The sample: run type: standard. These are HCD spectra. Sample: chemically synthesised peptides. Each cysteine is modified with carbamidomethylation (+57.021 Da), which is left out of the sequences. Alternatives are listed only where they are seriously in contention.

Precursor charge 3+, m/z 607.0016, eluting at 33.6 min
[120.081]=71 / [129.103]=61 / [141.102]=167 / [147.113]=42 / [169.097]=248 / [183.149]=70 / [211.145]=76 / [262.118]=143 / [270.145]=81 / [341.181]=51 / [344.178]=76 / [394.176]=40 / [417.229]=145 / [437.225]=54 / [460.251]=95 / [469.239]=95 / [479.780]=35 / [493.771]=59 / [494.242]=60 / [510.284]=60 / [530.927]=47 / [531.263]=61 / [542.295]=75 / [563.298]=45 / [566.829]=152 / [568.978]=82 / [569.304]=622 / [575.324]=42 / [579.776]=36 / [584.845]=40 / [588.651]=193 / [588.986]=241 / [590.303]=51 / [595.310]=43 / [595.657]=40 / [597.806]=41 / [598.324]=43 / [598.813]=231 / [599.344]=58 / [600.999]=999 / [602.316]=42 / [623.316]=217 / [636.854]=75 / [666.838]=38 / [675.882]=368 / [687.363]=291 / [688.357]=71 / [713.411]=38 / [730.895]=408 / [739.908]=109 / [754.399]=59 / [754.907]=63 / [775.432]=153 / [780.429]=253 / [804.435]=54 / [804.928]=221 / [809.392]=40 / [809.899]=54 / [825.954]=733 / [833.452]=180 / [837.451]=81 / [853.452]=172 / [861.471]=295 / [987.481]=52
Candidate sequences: {"PATAQPPRSLLPPVCSK": 0.99}
Elemental formula: C80H135N23O23S | Bond coverage: 10 of 16 | Observed mass: 1817.983 Da | Order not fixed by the main ion series: P6-L10, P13-V14, C15-S16
Ion assignments:
[120.081]=71 [none] / [129.103]=61 [y1-H2O+] / [141.102]=167 [a2+] / [147.113]=42 [y1+] / [169.097]=248 [b2+] / [183.149]=70 [int LP-CO] / [211.145]=76 [int LP] / [262.118]=143 [none] / [270.145]=81 [b3+] / [341.181]=51 [b4+] / [344.178]=76 [y6++] / [394.176]=40 [y3+] / [417.229]=145 [none] / [437.225]=54 [none] / [460.251]=95 [none] / [469.239]=95 [b5+] / [479.780]=35 [none] / [493.771]=59 [none] / [494.242]=60 [none] / [510.284]=60 [b10++] / [530.927]=47 [none] / [531.263]=61 [none] / [542.295]=75 [none] / [563.298]=45 [none] / [566.829]=152 [b11++] / [568.978]=82 [none] / [569.304]=622 [none] / [575.324]=42 [none] / [579.776]=36 [none] / [584.845]=40 [none] / [588.651]=193 [none] / [588.986]=241 [none] / [590.303]=51 [y5+] / [595.310]=43 [none] / [595.657]=40 [none] / [597.806]=41 [none] / [598.324]=43 [none] / [598.813]=231 [none] / [599.344]=58 [none] / [600.999]=999 [prec-H2O+++] / [602.316]=42 [none] / [623.316]=217 [none] / [636.854]=75 [none] / [666.838]=38 [none] / [675.882]=368 [y12++] / [687.363]=291 [none] / [688.357]=71 [none] / [713.411]=38 [b14++] / [730.895]=408 [y13-H2O++] / [739.908]=109 [y13++] / [754.399]=59 [none] / [754.907]=63 [none] / [775.432]=153 [y14++] / [780.429]=253 [none] / [804.435]=54 [none] / [804.928]=221 [none] / [809.392]=40 [none] / [809.899]=54 [none] / [825.954]=733 [y15++] / [833.452]=180 [none] / [837.451]=81 [none] / [853.452]=172 [none] / [861.471]=295 [y16++] / [987.481]=52 [none]